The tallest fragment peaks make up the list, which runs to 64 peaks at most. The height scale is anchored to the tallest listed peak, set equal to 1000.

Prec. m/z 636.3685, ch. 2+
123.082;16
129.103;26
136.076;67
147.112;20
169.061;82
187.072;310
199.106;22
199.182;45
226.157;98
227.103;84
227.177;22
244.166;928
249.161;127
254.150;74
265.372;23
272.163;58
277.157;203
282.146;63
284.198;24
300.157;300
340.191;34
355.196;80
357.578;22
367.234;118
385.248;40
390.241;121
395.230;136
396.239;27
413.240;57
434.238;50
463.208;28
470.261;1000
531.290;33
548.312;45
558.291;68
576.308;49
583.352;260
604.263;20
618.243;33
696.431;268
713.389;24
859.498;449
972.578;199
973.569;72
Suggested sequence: EGLLYLIPEPK
Match confidence: very high
Modified residues: none
Chemical formula: C61H98N12O17
Precursor error: +4.1 ppm
Intensity explained: 90%
Cleavages seen: 8 of 10
Measured neutral mass: 1270.722 Da
Order not fixed by the main ion series: E1-G2, P8-E9
Peak annotations:
- y1-H2O, 129.103
- immonium Y, 136.076
- y1, 147.112
- b2-H2O, 169.061
- b2, 187.072
- internal LL-CO, 199.182
- y2-H2O, 226.157
- internal PE, 227.103
- internal LL, 227.177
- y2, 244.166
- internal LY-CO, 249.161
- a3, 272.163
- internal LY, 277.157
- b3-H2O, 282.146
- internal GLL, 284.198
- b3, 300.157
- y3-H2O, 355.196
- a4, 385.248
- internal LLY, 390.241
- b4-H2O, 395.230
- b4, 413.240
- y4, 470.261
- a5, 548.312
- b5-H2O, 558.291
- b5, 576.308
- y5, 583.352
- y6, 696.431
- y7, 859.498
- y8, 972.578

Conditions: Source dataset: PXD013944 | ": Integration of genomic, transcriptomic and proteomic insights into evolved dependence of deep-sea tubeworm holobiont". Sample conditions: organism: Paraescarpia echinospica with endosymbiont; material: trophosome; setting: deep-sea cold seep. Protein digestion was performed with trypsin. The spectra were recorded on LTQ Orbitrap.